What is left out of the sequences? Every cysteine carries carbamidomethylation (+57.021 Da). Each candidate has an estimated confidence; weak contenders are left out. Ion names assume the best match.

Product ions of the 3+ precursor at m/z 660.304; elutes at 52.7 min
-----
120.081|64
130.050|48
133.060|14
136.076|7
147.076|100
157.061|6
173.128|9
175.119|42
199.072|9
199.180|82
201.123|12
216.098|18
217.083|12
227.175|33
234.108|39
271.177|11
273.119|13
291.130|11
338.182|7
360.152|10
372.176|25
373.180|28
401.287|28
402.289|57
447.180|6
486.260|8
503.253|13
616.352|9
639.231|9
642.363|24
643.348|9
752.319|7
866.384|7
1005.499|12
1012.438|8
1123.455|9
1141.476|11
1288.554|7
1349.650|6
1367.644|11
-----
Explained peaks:
147.08,y1 +Q
234.11,y2 +S
291.13,y3 +G
227.18,b2 +LL
1367.64,b13
130.05,y1-NH3
216.10,y2-H2O
217.08,y2-NH3
273.12,y3-H2O
360.15,y4-H2O
447.18,y5-H2O
199.18,a2
173.13,internal LS-CO
201.12,internal LS
338.18,internal HLS
120.08,Imm-F
Sequence: LLEGEDAHLSSSQFSSGSQ
Certainty: fairly high, 90%
Molecular formula: C82H127N23O34 | Share of listed intensity explained: 57% | Bond coverage: 5 of 18 | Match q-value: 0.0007 | Protein match: Keratin, type I cytoskeletal 14 (KRT14, P02533) | Organism: Homo sapiens | Measured neutral mass: 1977.890 Da | Specificity: one end was not made by the enzyme | Order taken from the database: E3-Q13, F14-S16

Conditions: The sample was prepared from Homo sapiens. Recorded for this sample: material: laser-microdissected kidney biopsy tissue (FFPE); clinical group: idiopathic nephrotic syndrome. The digest was prepared with trypsin. Fragmentation by HCD; spectra measured on Orbitrap Exploris 480.